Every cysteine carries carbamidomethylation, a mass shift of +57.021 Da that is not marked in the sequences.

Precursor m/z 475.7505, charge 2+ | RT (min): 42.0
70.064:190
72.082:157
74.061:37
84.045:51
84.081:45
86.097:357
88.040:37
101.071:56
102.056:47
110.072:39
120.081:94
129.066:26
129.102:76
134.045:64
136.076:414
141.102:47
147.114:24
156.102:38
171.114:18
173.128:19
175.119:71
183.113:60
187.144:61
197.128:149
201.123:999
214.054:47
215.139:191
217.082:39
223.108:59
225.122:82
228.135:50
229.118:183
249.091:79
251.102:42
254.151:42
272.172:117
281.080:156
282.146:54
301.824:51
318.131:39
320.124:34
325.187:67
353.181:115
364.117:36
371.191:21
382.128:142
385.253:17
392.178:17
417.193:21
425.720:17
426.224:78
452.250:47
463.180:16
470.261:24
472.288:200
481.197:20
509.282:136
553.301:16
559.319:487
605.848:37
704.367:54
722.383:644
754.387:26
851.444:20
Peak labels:
Imm-P 70.064
Imm-L/I 86.097
a1 88.040
Imm-Y 136.076
y1 175.119
a2 201.123
internal YS-28 223.108
y4-17^2 228.135
b2 229.118
internal YS 251.102
y2 272.172
y6-17^2 353.181
y3 385.253
b3 392.178
y4 472.288
y5 559.319
y6-18 704.367
y6 722.383
First choice: DIYSSIPR
Chance of being right: 99%
Precursor mass error: -0.5 ppm
Share of listed intensity explained: 61%
Bond coverage: 6 of 7
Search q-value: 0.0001
Protein: 5'-nucleotidase (SMACR_07294, A0A8S8ZNS7)
Protein positions: 302-309
Protein's organism: Sordaria macrospora
Neutral mass: 949.486 Da
Probable co-eluting peptide: ELGAVVTM(ox)D, 2+, precursor 475.73. Ions: y1 134.045, y2 281.080, b4 371.191, y3 382.128, b5 470.261, y4 481.197

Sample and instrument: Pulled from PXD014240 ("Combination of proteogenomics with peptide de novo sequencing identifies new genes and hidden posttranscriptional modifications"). Sample species: Sordaria macrospora. Conditions of this sample: strain: R19027 (wild type); genotype: wild type; genome: PRJNA391581; material: mycelium; time: 7 days; medium: BMM liquid medium; method: trypsin digestion, pH 8. Proteolysis: trypsin.